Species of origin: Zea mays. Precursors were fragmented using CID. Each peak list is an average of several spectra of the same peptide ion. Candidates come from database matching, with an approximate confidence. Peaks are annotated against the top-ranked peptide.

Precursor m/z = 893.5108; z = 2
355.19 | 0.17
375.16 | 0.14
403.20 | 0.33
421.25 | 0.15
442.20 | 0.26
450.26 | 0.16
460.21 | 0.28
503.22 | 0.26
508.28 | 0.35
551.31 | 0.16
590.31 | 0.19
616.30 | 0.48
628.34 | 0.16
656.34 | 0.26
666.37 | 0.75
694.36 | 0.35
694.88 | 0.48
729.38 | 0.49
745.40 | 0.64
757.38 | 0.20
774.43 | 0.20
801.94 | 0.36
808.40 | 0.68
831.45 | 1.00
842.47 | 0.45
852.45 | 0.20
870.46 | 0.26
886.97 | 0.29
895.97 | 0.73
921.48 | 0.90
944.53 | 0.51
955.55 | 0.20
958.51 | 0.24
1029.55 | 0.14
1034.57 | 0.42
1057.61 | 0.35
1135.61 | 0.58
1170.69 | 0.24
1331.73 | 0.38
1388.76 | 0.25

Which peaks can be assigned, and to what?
[(375.16, "b3"), (503.22, "b4"), (590.31, "y5"), (616.30, "b5"), (729.38, "b6"), (774.43, "y7"), (831.45, "y8"), (842.47, "b7"), (944.53, "y9"), (955.55, "b8"), (1057.61, "y10"), (1170.69, "y11")]

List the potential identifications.
1. C[Carbamidomethyl]ITQLLLLGAIDSIQK (prob. 99%)

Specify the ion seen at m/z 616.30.
It is b5 at m/z 616.30: the first 5 residues (CITQL), charge 1+.

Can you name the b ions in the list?
b3, b4, b5, b6, b7 and b8.

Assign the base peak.
The peak at m/z 831.45 belongs to y8, i.e. the last 8 residues (GAIDSIQK), charge 1+.

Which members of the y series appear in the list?
y5, y7, y8, y9, y10 and y11.